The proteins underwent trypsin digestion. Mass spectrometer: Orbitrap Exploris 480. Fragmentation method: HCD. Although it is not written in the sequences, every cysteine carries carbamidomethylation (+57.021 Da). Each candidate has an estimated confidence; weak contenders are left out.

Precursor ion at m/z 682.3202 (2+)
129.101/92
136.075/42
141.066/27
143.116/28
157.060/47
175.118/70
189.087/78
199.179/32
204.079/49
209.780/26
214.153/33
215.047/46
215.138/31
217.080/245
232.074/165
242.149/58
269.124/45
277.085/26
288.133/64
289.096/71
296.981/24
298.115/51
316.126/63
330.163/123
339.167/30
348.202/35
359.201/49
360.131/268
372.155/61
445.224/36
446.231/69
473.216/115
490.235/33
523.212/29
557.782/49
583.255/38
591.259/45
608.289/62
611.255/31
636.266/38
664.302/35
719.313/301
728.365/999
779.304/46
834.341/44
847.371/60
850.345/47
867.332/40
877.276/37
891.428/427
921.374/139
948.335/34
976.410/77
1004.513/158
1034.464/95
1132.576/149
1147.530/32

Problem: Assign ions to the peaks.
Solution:
* 728.365 = y7
* 891.428 = y8
* 360.131 = b3
* 232.074 = b2
* 1004.513 = y9
* 1132.576 = y10
* 473.216 = b4
* 289.096 = internal-CQ
* 175.118 = y1
* 446.231 = y4
* 847.371 = b7
* 242.149 = internal-QL
* 204.079 = a2
* 359.201 = y3
* 557.782 = y10-H2O++
* 136.075 = imm(Y)
* 445.224 = a4
* 214.153 = internal-QL-CO

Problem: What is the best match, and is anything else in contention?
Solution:
- ACQLYPNASPSR | 90%